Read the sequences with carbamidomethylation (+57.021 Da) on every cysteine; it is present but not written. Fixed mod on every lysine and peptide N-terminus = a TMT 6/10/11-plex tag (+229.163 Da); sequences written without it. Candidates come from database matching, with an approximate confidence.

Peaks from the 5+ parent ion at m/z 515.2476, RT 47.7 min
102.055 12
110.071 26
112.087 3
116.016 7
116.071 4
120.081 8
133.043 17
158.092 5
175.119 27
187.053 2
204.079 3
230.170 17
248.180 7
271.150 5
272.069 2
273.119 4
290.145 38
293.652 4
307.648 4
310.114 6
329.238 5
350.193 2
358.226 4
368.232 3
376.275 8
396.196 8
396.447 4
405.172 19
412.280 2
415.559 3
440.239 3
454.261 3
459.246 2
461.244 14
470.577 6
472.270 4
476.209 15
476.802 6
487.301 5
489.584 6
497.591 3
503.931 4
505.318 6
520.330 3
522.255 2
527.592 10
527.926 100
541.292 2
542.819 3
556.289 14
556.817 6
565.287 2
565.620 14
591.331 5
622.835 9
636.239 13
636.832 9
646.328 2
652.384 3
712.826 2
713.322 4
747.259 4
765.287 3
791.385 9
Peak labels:
- 102.055: immonium E
- 110.071: immonium H
- 112.087: immonium R-NH3
- 133.043: immonium C(cam)
- 158.092: y1-NH3
- 175.119: y1
- 230.170: whole tag
- 273.119: y2-NH3
- 290.145: y2
- 310.114: y5-NH3 2+
- 329.238: b1
- 405.172: y3
- 412.280: b3 2+
- 470.577: b7 3+
- 476.209: y4
- 476.802: b4 2+
- 489.584: b8 3+
- 527.926: b9 3+
- 556.817: b5 2+
- 565.620: b10 3+
- 636.239: y5
- 636.832: b6 2+
- 646.328: b12 3+
- 765.287: y6
- 791.385: b9 2+
Potential peptides:
- VHKECCHGDLLECADDR [almost certain, 99%]
Mods: only the fixed ones
Elemental formula: C99[13C]8H172N30[15N]2O35S3
Calculated mass: 2571.2034 Da
Mass error: -0.7 ppm
Matched intensity: 66%
Bond coverage: 15 of 16
Source protein: Albumin (ALB, P02769)
Position in protein: 264-280
Stretches of unproven order: H2-K3

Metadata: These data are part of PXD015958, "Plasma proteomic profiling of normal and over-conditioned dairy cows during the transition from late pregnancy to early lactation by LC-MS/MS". The biological material was derived from Bos taurus. Conditions of this sample: strain: Holstein; material: blood plasma. Enzyme used for proteolysis: trypsin. Instrument used: Q Exactive Plus.